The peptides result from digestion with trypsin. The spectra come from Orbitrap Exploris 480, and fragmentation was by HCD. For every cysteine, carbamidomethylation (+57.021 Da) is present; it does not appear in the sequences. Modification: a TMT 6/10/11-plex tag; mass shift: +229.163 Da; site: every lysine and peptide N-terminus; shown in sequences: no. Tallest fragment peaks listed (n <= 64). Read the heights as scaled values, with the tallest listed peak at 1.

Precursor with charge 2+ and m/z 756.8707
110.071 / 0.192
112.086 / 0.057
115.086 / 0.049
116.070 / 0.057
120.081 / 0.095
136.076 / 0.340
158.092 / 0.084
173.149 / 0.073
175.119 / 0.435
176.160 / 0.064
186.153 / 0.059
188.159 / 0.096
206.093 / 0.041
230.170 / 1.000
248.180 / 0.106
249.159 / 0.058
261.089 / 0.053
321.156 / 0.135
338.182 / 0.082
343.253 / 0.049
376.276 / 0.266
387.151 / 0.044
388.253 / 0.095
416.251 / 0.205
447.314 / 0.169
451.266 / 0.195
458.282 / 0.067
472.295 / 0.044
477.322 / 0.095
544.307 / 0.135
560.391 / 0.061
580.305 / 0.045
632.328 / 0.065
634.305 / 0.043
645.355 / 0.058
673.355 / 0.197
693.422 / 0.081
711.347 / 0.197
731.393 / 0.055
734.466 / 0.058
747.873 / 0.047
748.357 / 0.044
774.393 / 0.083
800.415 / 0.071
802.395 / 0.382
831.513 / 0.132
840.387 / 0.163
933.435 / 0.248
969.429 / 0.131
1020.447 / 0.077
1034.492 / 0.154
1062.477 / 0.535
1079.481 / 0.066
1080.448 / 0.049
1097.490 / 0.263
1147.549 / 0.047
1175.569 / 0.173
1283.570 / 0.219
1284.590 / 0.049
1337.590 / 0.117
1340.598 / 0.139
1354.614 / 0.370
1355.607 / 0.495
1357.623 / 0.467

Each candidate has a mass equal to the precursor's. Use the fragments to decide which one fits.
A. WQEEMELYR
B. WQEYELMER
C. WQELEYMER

A: WQEEMELYR. Matched b and y ions: 15 for A, 7 for B and 7 for C.

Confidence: 99%
Identified fragments: 230.170 = tag ion, 1062.477 = b6, 175.119 = y1, 802.395 = b4, 136.076 = Y immonium, 1097.490 = y8, 933.435 = b5, 416.251 = b1, 673.355 = b3, 711.347 = y5, 451.266 = y3, 1175.569 = b7, 840.387 = y6, 321.156 = y2-NH3, 544.307 = b2, 969.429 = y7, 388.253 = a1, 158.092 = y1-NH3, 774.393 = a4, 338.182 = y2, 1079.481 = y8-H2O, 645.355 = a3, 112.086 = R-NH3 immonium, 261.089 = internal-EM, 1080.448 = y8-NH3, 747.873 = p-H2O++, 580.305 = y4, 748.357 = p-NH3++, 387.151 = internal-QEE